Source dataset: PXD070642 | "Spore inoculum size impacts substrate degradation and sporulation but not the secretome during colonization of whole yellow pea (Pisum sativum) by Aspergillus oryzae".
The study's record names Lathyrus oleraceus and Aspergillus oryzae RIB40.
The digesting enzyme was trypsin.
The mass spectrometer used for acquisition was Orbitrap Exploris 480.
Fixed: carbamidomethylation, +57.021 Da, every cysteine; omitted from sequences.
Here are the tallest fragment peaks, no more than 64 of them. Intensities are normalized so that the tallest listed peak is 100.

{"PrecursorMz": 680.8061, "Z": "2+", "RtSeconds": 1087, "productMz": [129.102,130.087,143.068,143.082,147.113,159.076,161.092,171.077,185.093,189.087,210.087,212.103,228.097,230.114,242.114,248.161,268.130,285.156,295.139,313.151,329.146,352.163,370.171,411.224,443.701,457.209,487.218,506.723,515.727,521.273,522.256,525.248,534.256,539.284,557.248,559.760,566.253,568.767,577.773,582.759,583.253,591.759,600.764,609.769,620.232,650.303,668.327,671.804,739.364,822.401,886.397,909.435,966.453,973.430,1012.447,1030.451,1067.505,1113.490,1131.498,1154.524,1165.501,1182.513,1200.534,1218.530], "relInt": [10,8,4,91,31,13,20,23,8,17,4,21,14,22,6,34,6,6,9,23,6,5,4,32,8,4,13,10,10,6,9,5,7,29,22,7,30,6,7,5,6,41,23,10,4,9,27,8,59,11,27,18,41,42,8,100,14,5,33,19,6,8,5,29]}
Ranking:
#1 AASTGSM(ox)AEQYTK, almost certain
Modified residues: oxidation on M7 | Chemical formula: C55H89N15O23S | Calculated monoisotopic mass: 1359.5976 Da | Mass error: +0.0 ppm | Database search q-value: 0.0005 | Organism: Aspergillus oryzae | Neutral mass: 1359.598 Da | Cleavage: one end was not made by the enzyme
Assigned peaks: 147.11 (y1) | 248.16 (y2) | 411.22 (y3) | 539.28 (y4) | 668.33 (y5) | 739.36 (y6) | 886.40 (y7) | 443.70 (y7++) | 973.43 (y8) | 487.22 (y8++) | 1030.45 (y9) | 515.73 (y9++) | 1131.50 (y10) | 566.25 (y10++) | 1218.53 (y11) | 609.77 (y11++) | 143.08 (b2) | 230.11 (b3) | 129.10 (y1-H2O) | 130.09 (y1-NH3) | 521.27 (y4-H2O) | 522.26 (y4-NH3) | 822.40 (y7-CH4SO) | 909.44 (y8-CH4SO) | 966.45 (y9-CH4SO) | 1012.45 (y9-H2O) | 506.72 (y9-H2O++) | 1067.51 (y10-CH4SO) | 1113.49 (y10-H2O) | 534.26 (y10-CH4SO++) | 557.25 (y10-H2O++) | 577.77 (y11-CH4SO++) | 600.76 (y11-H2O++) | 212.10 (b3-H2O) | 313.15 (b4-H2O) | 370.17 (b5-H2O) | 457.21 (b6-H2O) | 671.80 (parent-H2O++) | 159.08 (internal-AS) | 161.09 (internal-ST-CO) | 171.08 (internal-ST-H2O) | 189.09 (internal-ST) | 329.15 (internal-AEQ)